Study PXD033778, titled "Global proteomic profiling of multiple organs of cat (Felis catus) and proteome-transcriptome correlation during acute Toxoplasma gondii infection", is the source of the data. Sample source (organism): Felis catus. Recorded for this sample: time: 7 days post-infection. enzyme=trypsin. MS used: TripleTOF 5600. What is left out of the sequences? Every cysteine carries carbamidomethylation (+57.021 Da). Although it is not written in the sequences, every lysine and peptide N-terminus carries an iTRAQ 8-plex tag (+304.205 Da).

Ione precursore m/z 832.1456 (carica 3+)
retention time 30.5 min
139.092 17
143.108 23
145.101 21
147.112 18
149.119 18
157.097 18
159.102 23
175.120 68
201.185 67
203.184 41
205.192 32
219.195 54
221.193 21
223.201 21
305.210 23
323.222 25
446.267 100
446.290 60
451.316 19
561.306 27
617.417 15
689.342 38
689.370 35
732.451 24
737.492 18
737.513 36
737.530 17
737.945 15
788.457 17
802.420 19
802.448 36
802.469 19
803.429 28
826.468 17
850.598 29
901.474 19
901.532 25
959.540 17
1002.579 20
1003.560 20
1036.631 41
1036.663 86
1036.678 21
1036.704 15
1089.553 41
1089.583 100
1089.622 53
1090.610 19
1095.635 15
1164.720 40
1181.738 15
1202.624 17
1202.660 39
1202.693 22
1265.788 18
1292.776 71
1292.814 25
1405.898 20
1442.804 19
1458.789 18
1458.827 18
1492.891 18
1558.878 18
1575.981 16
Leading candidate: KLADQQLSTVIQDTAVR (confidence 90%)
Mods: only the fixed ones | Formula: C94[13C]14H188N30[15N]2O34 | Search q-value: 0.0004 | Source protein: sn-1-specific diacylglycerol lipase ABHD11 (ABHD11, A0ABI8A0M6)
Assignments:
  175.120 y1
  446.267 y4
  561.306 y5
  689.370 y6
  737.513 b1
  737.945 b8-H2O++
  788.457 b9-H2O++
  802.448 y7
  826.468 precursor-NH3+++
  850.598 b2
  1036.663 b4
  1089.583 y10
  1164.720 b5
  1202.660 y11
  1292.776 b6
  1458.789 y13
  1492.891 b8